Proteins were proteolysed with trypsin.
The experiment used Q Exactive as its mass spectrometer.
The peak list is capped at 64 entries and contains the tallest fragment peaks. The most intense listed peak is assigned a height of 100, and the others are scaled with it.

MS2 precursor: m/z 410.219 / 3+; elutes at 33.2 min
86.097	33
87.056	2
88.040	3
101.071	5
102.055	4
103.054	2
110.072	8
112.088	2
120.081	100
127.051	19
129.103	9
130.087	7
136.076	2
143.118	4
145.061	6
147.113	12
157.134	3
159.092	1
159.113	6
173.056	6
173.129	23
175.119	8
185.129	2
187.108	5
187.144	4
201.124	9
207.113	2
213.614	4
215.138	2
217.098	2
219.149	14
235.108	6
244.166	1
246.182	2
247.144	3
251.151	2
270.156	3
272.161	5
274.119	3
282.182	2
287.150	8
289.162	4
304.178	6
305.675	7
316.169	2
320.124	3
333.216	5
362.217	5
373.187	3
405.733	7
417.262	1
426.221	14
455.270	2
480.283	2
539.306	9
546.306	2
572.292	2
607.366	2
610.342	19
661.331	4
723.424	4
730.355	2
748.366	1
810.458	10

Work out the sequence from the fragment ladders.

The precursor has m/z 410.219 and charge 3+, which gives a neutral mass of 1227.635 Da.

y-ion series, C-terminus onward, starting at 19.018 (water plus a proton):
y1 175.119: +156.101 = R
y2 289.162: +114.043 = N
y3 426.221: +137.059 = H
y4 539.306: +113.085 = L/I
y5 610.342: +71.036 = A
y6 723.424: +113.082 = L/I
y7 810.458: +87.034 = S
Spacing between the final y ion and MH+: 418.18 = residues left unassigned

b-ion series, N-terminus onward, starting at 1.007 (a proton):
b2 173.056: +172.049 = a gap that could be D + G
b3 320.124: +147.068 = F

Across the two ladders, b 320.124 to the complement of y 810.458: 99.07 = V

Result: [gap 172.049]FVSLALHNR, incomplete where a mass is shown. Each L may be isoleucine.

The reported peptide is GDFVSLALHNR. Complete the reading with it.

172.049: GD, 172.048 by calculation
The peptide's calculated mass is 1227.636 Da.

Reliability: confident, 99%
Matched peaks: 86.10 immonium L/I | 87.06 immonium N | 88.04 immonium D | 110.07 immonium H | 112.09 immonium R-NH3 | 120.08 immonium F | 145.06 a2 | 157.13 internal-LA-CO | 159.11 internal-VS-CO | 173.06 b2 | 173.13 internal-SL-CO | 175.12 y1 | 185.13 internal-LA | 187.11 internal-VS | 201.12 internal-SL | 213.61 y3^2+ | 219.15 internal-FV-CO | 247.14 internal-FV | 251.15 internal-LH | 270.16 y4^2+ | 272.16 internal-SLA | 289.16 y2 | 305.68 y5^2+ | 320.12 b3 | 362.22 y6^2+ | 405.73 y7^2+ | 426.22 y3 | 455.27 y8^2+ | 539.31 y4 | 610.34 y5 | 723.42 y6 | 810.46 y7